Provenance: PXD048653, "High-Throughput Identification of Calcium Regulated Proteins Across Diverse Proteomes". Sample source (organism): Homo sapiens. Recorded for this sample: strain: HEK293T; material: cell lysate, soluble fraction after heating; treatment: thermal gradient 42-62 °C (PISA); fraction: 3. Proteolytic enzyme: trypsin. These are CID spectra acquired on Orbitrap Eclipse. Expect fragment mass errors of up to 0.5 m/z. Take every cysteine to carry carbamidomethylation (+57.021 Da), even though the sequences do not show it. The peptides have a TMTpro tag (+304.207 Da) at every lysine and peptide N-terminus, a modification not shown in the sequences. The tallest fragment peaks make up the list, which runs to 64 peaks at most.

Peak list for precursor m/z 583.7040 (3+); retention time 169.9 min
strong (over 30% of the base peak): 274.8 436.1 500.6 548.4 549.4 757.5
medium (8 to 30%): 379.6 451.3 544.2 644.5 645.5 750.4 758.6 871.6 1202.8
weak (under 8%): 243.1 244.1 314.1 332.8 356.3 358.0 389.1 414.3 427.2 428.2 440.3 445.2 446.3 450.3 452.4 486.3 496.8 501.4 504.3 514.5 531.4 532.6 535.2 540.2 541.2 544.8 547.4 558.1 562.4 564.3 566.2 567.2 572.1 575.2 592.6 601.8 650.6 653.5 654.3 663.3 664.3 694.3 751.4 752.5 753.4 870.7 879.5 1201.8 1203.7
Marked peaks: 274.8: y2++; 379.6: b4++; 436.1: b5++; 440.3: y5++; 451.3: y1; 452.4: y1 isotope; 496.8: y6++; 500.6: b6++; 544.2: b7++; 548.4: y2; 549.4: y2 isotope; 644.5: b3; 645.5: b3 isotope; 663.3: y3; 750.4: y4; 751.4: y4 isotope; 757.5: b4; 870.7: b5; 879.5: y5; 1201.8: b8
Sequence: LLLLLESDPK
Probability correct: 0.99
Close rivals: nothing close
PTMs: only the fixed ones | Matched intensity: 69% | Precursor neutral mass: 1748.090 Da | Order not shown by the fragments: L1-L3